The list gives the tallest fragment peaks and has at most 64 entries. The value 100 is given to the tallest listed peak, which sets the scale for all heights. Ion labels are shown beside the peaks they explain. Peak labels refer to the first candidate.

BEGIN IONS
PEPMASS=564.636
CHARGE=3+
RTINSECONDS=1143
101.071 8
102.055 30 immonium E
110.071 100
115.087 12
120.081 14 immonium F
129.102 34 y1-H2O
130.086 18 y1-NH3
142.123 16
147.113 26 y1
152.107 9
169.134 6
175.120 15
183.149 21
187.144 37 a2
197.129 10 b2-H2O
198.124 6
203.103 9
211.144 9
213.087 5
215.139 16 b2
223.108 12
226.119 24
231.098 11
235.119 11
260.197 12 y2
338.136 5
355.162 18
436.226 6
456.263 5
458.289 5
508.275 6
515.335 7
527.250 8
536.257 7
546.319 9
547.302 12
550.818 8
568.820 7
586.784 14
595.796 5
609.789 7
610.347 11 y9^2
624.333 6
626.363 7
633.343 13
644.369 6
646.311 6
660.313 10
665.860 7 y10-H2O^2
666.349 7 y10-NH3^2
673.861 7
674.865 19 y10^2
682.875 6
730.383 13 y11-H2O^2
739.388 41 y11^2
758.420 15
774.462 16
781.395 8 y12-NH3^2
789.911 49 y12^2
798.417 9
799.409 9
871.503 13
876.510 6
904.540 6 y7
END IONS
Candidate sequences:
- LTEEEK[+58.0055]NRLNFLK (70%)
Neutral mass: 1690.886 Da

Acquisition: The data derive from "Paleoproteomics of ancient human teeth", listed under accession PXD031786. The sample was sourced from Homo sapiens. Sample details: material: ancient tooth. The peptides result from digestion with trypsin. The spectra were recorded on Orbitrap Exploris 480.